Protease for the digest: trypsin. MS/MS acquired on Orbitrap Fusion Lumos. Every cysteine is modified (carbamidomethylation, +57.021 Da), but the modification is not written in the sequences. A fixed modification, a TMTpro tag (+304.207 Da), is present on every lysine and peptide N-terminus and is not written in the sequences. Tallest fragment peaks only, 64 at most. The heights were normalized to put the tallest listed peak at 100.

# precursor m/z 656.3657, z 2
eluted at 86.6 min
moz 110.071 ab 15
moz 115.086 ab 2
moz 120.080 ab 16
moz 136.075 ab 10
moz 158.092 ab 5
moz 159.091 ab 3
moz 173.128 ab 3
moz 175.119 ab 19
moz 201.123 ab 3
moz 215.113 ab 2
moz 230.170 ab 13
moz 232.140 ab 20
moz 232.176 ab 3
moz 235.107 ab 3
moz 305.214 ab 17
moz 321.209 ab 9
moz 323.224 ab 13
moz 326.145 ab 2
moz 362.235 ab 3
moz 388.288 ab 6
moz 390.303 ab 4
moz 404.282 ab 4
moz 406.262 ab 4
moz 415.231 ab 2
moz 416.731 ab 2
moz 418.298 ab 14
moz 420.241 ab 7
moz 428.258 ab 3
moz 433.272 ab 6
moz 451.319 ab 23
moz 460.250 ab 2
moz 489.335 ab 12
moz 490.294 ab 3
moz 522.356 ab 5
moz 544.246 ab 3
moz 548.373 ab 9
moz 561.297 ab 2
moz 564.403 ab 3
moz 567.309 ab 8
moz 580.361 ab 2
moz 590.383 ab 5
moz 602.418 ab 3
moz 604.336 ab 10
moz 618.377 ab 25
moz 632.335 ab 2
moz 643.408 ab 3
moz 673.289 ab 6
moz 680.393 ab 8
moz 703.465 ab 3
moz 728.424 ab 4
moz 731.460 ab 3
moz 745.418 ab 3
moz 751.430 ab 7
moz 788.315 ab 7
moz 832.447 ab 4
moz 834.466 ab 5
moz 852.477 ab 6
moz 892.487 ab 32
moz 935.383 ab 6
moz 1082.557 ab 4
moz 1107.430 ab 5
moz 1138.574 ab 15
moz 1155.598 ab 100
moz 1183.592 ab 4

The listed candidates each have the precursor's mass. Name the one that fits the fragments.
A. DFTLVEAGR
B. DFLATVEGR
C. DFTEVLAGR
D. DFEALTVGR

B, DFLATVEGR. Count the b and y ions that match: 6 for A, 12 for B, 6 for C and 6 for D.

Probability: 99%
Peaks accounted for: [(120.080, "immonium F"), (158.092, "y(1)-17"), (175.119, "y(1)"), (215.113, "y(2)-17"), (232.140, "y(2)"), (305.214, "whole tag"), (420.241, "b(1)"), (460.250, "y(4)"), (561.297, "y(5)"), (567.309, "b(2)"), (632.335, "y(6)"), (680.393, "b(3)"), (745.418, "y(7)"), (751.430, "b(4)"), (834.466, "b(5)-18"), (852.477, "b(5)"), (892.487, "y(8)")]